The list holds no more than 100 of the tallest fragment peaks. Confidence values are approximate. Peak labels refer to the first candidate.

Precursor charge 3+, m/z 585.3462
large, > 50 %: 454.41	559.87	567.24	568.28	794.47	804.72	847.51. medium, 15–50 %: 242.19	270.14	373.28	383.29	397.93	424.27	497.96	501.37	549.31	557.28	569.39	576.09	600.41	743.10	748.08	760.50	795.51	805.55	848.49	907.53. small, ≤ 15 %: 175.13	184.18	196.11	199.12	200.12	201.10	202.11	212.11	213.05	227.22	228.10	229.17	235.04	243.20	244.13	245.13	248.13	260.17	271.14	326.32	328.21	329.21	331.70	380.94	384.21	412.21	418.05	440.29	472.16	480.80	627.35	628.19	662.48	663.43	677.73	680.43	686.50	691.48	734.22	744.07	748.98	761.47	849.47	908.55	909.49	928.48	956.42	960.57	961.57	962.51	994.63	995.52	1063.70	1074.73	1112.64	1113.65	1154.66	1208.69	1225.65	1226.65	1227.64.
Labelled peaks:
- y2 +IK, 260.17
- y3 +L, 373.28
- y4 +Q, 501.37
- y5 +V, 600.41
- y6 +C[+57.0215], 760.50
- y6^2+, 380.94
- y7 +S, 847.51
- y7^2+, 424.27
- y8 +I, 960.57
- y8^2+, 480.80
- y9 +N, 1074.73
- y12^2+ +PSI, 686.50
- y13^2+ +L, 743.10
- b2 +[+57.0215]-VL, 270.14
- b3 +L, 383.29
- b5 +PS, 567.24
- b6 +I, 680.43
- b7 +N, 794.47
- b7^2+, 397.93
- b8 +I, 907.53
- b8^2+, 454.41
- b9 +S, 994.63
- b9^2+, 497.96
- b10 +C[+57.0215], 1154.66
- b11^2+ +V, 627.35
- b12^2+ +Q, 691.48
- b13^2+ +L, 748.08
- b14^2+ +I, 804.72
- b5-H2O, 549.31
- b6-H2O, 662.48
- a2 or y2-H2O, 242.19
- b3 13C, 384.21
- b6-H2O 13C, 663.43
- y6 13C, 761.47
- b7 13C, 795.51
- y7 13C, 848.49
- b8 13C, 908.55
- y8 13C, 961.57
- b9 13C, 995.52
What it could be:
#1 [+57.0215]-VLLPSINISC[+57.0215]VQLIK (confidence 70%)

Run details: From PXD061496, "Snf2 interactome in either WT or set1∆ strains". The biological material was derived from Saccharomyces cerevisiae. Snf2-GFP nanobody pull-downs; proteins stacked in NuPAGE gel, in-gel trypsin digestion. The sample: material: Snf2-GFP affinity purification; extract: GFP nanobody pull-down, in-gel trypsin digest. Protease for the digest: trypsin. What were the spectra measured on? Orbitrap Fusion. Low-resolution MS/MS; allow 0.5 m/z on fragment masses.